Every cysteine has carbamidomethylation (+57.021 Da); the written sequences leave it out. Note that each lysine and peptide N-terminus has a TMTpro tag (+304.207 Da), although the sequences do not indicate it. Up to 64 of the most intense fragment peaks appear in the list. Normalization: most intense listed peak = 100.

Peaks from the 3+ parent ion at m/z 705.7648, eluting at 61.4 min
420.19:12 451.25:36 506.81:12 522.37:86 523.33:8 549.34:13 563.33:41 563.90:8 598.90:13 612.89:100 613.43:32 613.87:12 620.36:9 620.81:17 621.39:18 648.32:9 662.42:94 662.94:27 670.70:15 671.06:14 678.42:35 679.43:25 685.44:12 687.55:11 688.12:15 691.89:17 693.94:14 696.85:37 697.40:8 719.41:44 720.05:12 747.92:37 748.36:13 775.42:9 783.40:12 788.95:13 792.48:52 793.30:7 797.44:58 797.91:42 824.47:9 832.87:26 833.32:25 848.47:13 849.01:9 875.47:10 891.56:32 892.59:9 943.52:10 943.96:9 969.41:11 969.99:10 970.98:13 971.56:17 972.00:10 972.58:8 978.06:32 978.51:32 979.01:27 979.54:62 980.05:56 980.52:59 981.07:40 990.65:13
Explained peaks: 451.25 (y1 +K) | 522.37 (y2 +A) | 621.39 (y3 +V) | 678.42 (y4 +G) | 792.48 (y5 +N) | 891.56 (y6 +V) | 990.65 (y7 +V) | 848.47 (y10^2+ +KCI) | 420.19 (b1 +D) | 506.81 (b3^2+ +KC) | 563.33 (b4^2+ +I) | 612.89 (b5^2+ +V) | 662.42 (b6^2+ +V) | 719.41 (b7^2+ +N) | 747.92 (b8^2+ +G) | 797.44 (b9^2+ +V) | 523.33 (y2 isotope) | 793.30 (y5 isotope) | 892.59 (y6 isotope)
Proposed peptide: DKCIVVNGVAK, probability 99%
Modifications: only the fixed ones; Elemental formula: C75[13C]21H166N18[15N]6O25S; Error: +1.1 ppm; Share of listed intensity explained: 44%; Bonds covered: 9 of 10; Order not shown by the fragments: K2-C3

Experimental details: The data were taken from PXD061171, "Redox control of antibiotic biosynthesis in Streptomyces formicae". Origin (species): Streptomyces formicae. Experimental condition: material: whole-cell biomass; medium: SFM agar; time: 5 days growth. Proteins were digested with trypsin. Precursors were fragmented using CID; instrument: Orbitrap Eclipse. MS2 resolution: low (0.5 m/z tolerance).